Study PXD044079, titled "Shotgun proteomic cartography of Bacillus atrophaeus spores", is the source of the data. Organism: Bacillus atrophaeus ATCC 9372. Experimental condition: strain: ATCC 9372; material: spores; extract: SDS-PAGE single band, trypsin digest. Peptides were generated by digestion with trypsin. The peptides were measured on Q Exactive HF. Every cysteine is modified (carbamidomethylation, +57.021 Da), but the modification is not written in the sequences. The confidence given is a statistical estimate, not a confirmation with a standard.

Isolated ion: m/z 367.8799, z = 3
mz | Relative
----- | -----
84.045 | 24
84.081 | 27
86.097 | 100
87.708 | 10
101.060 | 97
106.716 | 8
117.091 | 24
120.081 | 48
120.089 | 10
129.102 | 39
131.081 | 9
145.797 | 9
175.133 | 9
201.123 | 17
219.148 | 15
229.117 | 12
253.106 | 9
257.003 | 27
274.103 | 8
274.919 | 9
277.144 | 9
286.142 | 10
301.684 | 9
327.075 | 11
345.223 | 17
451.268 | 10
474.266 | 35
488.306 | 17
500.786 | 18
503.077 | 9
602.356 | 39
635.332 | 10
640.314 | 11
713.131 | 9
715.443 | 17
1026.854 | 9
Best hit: TGDILKELGR
Confidence in the match: 99%
Modified residues: none | Elemental formula: C47H84N14O16 | Monoisotopic mass: 1100.6190 Da | Precursor mass error: -1.0 ppm | Share of listed intensity explained: 40% | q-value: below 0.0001 | Order not fixed by the main ion series: G2-D3, L8-R10
Annotation:
84.045,immonium E-H2O
84.081,immonium K-NH3
86.097,immonium L/I
131.081,a2
274.103,b3
301.684,y5²⁺
345.223,y3
474.266,y4
500.786,y9²⁺
602.356,y5
715.443,y6